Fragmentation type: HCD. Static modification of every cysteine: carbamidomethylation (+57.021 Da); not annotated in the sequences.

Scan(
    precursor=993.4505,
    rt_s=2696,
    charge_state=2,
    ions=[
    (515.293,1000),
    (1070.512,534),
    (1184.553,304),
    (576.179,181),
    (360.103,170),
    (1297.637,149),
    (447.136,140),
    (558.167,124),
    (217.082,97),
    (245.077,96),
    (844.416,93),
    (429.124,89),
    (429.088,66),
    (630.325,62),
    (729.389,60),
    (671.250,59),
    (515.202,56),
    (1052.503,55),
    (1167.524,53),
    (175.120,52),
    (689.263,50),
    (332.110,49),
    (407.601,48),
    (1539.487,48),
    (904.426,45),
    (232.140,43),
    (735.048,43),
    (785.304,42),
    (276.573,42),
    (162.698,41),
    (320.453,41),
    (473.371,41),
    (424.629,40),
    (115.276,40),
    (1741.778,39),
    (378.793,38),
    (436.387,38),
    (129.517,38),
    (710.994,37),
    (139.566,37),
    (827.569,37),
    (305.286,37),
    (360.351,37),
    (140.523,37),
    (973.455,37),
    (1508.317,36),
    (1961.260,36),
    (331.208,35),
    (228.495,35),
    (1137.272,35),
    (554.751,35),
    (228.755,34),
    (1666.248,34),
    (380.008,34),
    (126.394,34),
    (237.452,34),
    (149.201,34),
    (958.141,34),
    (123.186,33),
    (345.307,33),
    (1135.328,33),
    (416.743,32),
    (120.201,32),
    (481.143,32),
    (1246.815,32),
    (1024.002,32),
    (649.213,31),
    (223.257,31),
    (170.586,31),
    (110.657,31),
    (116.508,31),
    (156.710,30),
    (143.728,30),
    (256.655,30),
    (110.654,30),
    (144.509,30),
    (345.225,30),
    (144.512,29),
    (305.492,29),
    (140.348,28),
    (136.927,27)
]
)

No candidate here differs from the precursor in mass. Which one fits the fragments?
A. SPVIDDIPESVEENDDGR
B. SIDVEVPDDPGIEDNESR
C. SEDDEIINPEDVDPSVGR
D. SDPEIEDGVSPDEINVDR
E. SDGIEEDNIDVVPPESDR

Answer: C
Matching b and y ions: 2 for A, 1 for B, 16 for C, 1 for D and 1 for E.

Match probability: 99%
Identified fragments:
| m/z | ion |
|---|---|
| 175.120 | y1 |
| 217.082 | b2 |
| 232.140 | y2 |
| 245.077 | ED internal |
| 331.208 | y3 |
| 332.110 | b3 |
| 360.103 | EDD internal |
| 429.124 | b4-H2O |
| 447.136 | b4 |
| 515.293 | y5 |
| 558.167 | b5-H2O |
| 576.179 | b5 |
| 630.325 | y6 |
| 671.250 | b6-H2O |
| 689.263 | b6 |
| 729.389 | y7 |
| 844.416 | y8 |
| 973.455 | y9 |
| 1052.503 | y10-H2O |
| 1070.512 | y10 |
| 1167.524 | y11-NH3 |
| 1184.553 | y11 |
| 1297.637 | y12 |